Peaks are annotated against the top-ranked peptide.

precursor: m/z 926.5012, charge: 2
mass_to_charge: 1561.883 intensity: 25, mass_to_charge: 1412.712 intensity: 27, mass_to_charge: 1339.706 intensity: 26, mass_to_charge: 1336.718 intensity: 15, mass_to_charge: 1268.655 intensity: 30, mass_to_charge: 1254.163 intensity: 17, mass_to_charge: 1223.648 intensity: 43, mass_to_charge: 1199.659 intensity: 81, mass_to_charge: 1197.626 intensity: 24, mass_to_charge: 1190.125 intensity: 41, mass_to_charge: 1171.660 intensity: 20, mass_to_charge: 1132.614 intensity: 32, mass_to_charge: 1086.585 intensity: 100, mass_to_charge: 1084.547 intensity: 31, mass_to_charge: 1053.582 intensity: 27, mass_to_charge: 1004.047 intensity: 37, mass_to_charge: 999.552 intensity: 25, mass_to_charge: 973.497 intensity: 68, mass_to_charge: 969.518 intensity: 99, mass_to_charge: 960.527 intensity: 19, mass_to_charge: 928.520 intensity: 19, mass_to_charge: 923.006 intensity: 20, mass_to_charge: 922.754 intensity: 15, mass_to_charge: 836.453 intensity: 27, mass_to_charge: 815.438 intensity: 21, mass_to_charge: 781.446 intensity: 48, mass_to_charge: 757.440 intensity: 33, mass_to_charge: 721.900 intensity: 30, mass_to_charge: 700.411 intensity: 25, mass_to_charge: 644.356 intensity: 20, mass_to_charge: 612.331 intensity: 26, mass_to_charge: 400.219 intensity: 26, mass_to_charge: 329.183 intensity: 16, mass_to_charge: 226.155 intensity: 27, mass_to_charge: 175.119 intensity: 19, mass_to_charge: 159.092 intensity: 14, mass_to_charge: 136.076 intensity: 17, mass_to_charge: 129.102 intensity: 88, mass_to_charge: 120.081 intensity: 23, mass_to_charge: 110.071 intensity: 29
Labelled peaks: y1 (175.12), b3 (329.18), b4 (400.22), y6 (644.36), y7 (757.44), y9 (969.52), y10 (1084.55), y11 (1197.63), y13 (1339.71)
Top hit: TVQALAALDPDIPVCVAR, confident
Calculated monoisotopic mass: 1850.9924 Da; Bond coverage: 9 of 17; Residues whose order the peaks leave open: T1-Q3, P10-D11, P13-A17
Looks chimeric with: SVTRTEALDLIKDGTVSGGMIPKIHSAIDALNAGVR [z=4] - y7 (700.41), y8 (815.44), y9 (928.52), b9 (973.50), y10 (999.55), b10 (1086.59), b11 (1199.66), y12 (1223.65), y15 (1561.88)

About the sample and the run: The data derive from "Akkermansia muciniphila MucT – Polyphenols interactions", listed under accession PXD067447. The sample comes from Akkermansia muciniphila ATCC BAA-835. Experimental condition: strain: MucT (ATCC BAA-835); material: cells; medium: basal medium; treatment: vehicle control; time: 21 h. Enzyme: trypsin. Instrument: Orbitrap Exploris 480, HCD.